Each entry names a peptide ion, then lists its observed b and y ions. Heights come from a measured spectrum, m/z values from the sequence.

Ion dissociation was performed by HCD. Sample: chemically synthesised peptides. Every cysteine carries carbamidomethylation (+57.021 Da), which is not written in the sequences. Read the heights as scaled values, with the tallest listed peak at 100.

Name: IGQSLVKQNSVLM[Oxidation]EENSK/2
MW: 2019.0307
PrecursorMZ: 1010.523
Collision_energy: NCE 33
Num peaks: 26
147.1128 23 y1
171.1128 15 b2
234.1448 82 y2
299.1714 71 b3
348.1878 100 y3
386.2034 86 b4
477.2303 62 y4
499.2875 68 b5
598.3559 52 b6
606.2729 86 y5
711.8483 30 y12(2+)
726.4509 16 b7
753.3083 57 y6
854.5094 60 b8
866.3924 66 y7
953.9806 27 y17(2+)
965.4608 21 y8
968.5524 26 b9
1052.4928 44 y9
1055.5844 18 b10
1154.6528 48 b11
1166.5358 52 y10
1267.7368 25 b12
1294.5944 57 y11
1422.6893 99 y12
1521.7577 35 y13

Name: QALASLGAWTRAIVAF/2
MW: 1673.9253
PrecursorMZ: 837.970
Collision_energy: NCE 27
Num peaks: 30
166.0863 13 y1
200.1030 34 b2
237.1234 24 y2
313.1870 45 b3
336.1918 13 y3
384.2242 22 b4
449.2758 1 y4
471.2562 14 b5
578.3171 14 b11(2+)
584.3402 12 b6
613.8356 94 b12(2+)
641.3617 5 b7
670.3777 35 b13(2+)
676.4141 11 y6
712.3988 6 b8
719.9119 21 b14(2+)
755.4304 10 b15(2+)
777.4617 19 y7
898.4781 4 b9
963.5411 35 y8
1034.5781 19 y9
1091.5996 100 y10
1155.6270 5 b11
1204.6837 27 y11
1226.6641 11 b12
1291.7157 44 y12
1339.7480 24 b13
1362.7528 29 y13
1438.8165 8 b14
1475.8369 12 y14

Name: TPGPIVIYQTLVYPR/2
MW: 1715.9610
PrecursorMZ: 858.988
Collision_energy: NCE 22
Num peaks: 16
199.1077 18 b2
272.1717 25 y2
435.2350 63 y3
534.3035 23 y4
565.3344 42 b6
678.4185 22 b7
731.4268 24 y12(2+)
748.4352 31 y6
759.9376 100 y13(2+)
808.4639 95 y14(2+)
876.4938 30 y7
1039.5571 80 y8
1152.6411 100 y9
1251.7096 56 y10
1282.7406 30 b12
1518.8679 28 y13

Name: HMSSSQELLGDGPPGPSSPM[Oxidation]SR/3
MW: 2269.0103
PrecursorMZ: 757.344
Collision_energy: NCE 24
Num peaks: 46
175.1190 3 y1
253.6232 4 y4(2+)
262.1510 5 y2
269.1067 2 b2
389.1816 20 y7(2+)
394.1556 7 b7(2+)
409.1864 2 y3
450.6976 15 b8(2+)
466.2187 6 y9(2+)
506.2391 28 y4
507.2397 20 b9(2+)
514.7451 100 y10(2+)
530.2028 1 b5
535.7504 3 b10(2+)
543.2559 19 y11(2+)
593.2639 16 b11(2+)
593.2712 16 y5
600.7693 2 y12(2+)
621.7746 5 b12(2+)
629.2800 11 y13(2+)
658.2614 4 b6
670.3010 8 b13(2+)
680.3032 4 y6
685.8221 7 y14(2+)
718.8274 5 b14(2+)
742.3641 2 y15(2+)
747.3381 4 b15(2+)
777.3560 56 y7
787.3040 24 b7
834.3774 23 y8
882.8965 2 b18(2+)
900.3880 29 b8
931.4229 69 b19(2+)
931.4302 69 y9
1013.4720 24 b9
1028.4829 16 y10
1070.4935 3 b10
1085.5044 7 y11
1185.5205 11 b11
1200.5314 3 y12
1242.5419 44 b12
1257.5529 13 y13
1339.5947 1 b13
1370.6368 2 y14
1493.6689 7 b15
1764.7858 1 b18

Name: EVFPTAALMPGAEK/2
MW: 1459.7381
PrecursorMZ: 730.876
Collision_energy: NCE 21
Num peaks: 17
147.1128 9 y1
229.1183 31 b2
376.1867 17 b3
501.2667 22 y5
543.2866 100 y11(2+)
616.8208 80 y12(2+)
632.3073 9 y6
645.3243 12 b6
716.3614 5 b7
745.3913 13 y7
816.4284 22 y8
829.4454 8 b8
887.4655 10 y9
960.4859 4 b9
988.5132 10 y10
1085.5659 65 y11
1232.6344 9 y12

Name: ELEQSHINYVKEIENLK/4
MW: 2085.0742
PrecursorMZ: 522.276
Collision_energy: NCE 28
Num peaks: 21
147.1128 17 y1
243.1339 8 b2
260.1969 3 y2
374.2398 9 y3
437.2556 19 y7(2+)
486.7899 7 y8(2+)
500.6121 20 y12(3+)
503.2824 10 y4
529.6227 100 y13(3+)
568.3215 12 y9(2+)
572.3090 36 y14(3+)
615.3231 68 y15(3+)
616.3665 17 y5
625.3430 21 y10(2+)
653.0178 9 y16(3+)
681.8850 27 y11(2+)
745.4091 36 y6
750.4145 13 y12(2+)
793.9305 19 y13(2+)
873.5040 33 y7
972.5724 6 y8

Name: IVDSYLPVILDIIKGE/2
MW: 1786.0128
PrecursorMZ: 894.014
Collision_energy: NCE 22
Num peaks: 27
148.0604 1 y1
213.1598 13 b2
328.1867 11 b3
333.1768 17 y3
415.2187 7 b4
446.2609 7 y4
548.8342 2 y10(2+)
559.3450 4 y5
578.2820 24 b5
674.3719 9 y6
691.3661 37 b6
787.4560 11 y7
791.9764 4 b14(2+)
820.4871 2 b15(2+)
837.4716 2 y15(2+)
887.4873 4 b8
900.5400 5 y8
999.6085 3 y9
1000.5714 6 b9
1096.6613 100 y10
1209.7454 26 y11
1228.6824 3 b11
1341.7665 3 b12
1372.8086 4 y12
1454.8505 3 b13
1459.8407 4 y13
1574.8676 11 y14

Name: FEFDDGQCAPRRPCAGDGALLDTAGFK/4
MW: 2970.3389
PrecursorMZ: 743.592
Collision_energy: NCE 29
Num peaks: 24
147.1128 9 y1
277.1183 61 b2
294.1812 7 y2
351.2027 9 y3
376.2029 1 y7(2+)
422.2398 5 y4
424.1867 2 b3
523.2875 15 y5
638.3144 9 y6
711.6824 2 y20(3+)
751.3985 8 y7
773.3758 20 y22(3+)
811.7181 19 y23(3+)
817.0269 2 b22(3+)
824.9092 1 y16(2+)
850.0604 29 y24(3+)
864.4825 2 y8
899.0833 100 y25(3+)
942.0974 20 y26(3+)
942.4184 44 b26(3+)
951.4861 2 y18(2+)
992.5411 7 y10
1054.4391 3 b19(2+)
1275.5604 2 b23(2+)

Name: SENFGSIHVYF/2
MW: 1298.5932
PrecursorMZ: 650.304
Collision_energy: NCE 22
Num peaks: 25
166.0863 28 y1
217.0819 70 b2
329.1496 31 y2
331.1248 50 b3
428.2180 3 y3
436.6985 2 b8(2+)
478.1932 29 b4
485.2451 3 y8(2+)
486.2327 9 b9(2+)
535.2147 6 b5
542.2665 34 y9(2+)
565.2769 21 y4
567.7643 26 b10(2+)
606.7878 5 y10(2+)
622.2467 3 b6
678.3610 12 y5
735.3308 2 b7
765.3930 17 y6
822.4145 100 y7
872.3897 8 b8
969.4828 44 y8
971.4581 28 b9
1083.5258 67 y9
1134.5215 21 b10
1212.5684 1 y10

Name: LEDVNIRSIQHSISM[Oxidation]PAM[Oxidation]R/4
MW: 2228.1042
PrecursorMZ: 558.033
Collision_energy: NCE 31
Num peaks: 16
175.1190 17 y1
243.1339 58 b2
245.6257 4 y4(2+)
358.1609 8 b3
490.2442 81 y4
531.2469 27 y9(2+)
624.6575 32 y16(3+)
637.2796 7 y5
662.9998 92 y17(3+)
696.8651 13 b12(2+)
706.0140 100 y18(3+)
724.3116 65 y6
773.3849 31 y13(2+)
837.3958 25 y7
924.4277 27 y8
927.4894 27 b8

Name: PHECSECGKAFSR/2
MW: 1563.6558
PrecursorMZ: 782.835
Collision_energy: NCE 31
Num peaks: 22
175.1190 5 y1
235.1190 73 b2
262.1510 5 y2
364.1616 14 b3
409.2194 5 y3
480.2565 11 y4
524.1922 3 b4
601.2581 2 y10(2+)
611.2242 2 b5
665.3729 6 y6
665.7794 16 y11(2+)
734.3088 100 y12(2+)
740.2668 4 b6
825.4036 12 y7
900.2975 2 b7
954.4462 7 y8
1041.4781 16 y9
1085.4139 3 b9
1201.5089 37 y10
1303.5194 2 b11
1330.5514 61 y11
1467.6104 2 y12

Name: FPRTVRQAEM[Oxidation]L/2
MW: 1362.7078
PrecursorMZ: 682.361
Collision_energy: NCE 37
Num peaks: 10
132.1019 25 y1
245.1284 10 b2
279.1373 19 y2
379.2270 35 b6(2+)
401.2296 10 b3
443.2563 10 b7(2+)
478.7749 11 b8(2+)
543.2961 100 b9(2+)
616.8138 30 b10(2+)
757.4468 11 b6

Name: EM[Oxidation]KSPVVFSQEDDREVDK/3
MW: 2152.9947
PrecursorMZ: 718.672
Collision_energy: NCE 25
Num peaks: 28
147.1128 15 y1
262.1397 9 y2
277.0853 14 b2
323.6796 13 y5(2+)
361.2082 4 y3
381.1931 10 y6(2+)
405.1802 5 b3
492.2122 11 b4
567.2571 5 y9(2+)
610.7731 8 y10(2+)
646.3519 6 y5
684.3073 15 y11(2+)
688.3334 4 b6
733.8416 13 y12(2+)
754.8323 2 b13(2+)
761.3788 4 y6
787.4019 2 b7
831.9021 100 y14(2+)
875.4182 74 y15(2+)
876.4058 22 y7
897.4042 2 b15(2+)
939.4656 58 y16(2+)
946.9384 4 b16(2+)
1004.4518 11 b17(2+)
1005.4484 8 y8
1133.5070 2 y9
1220.5389 5 y10
1367.6074 5 y11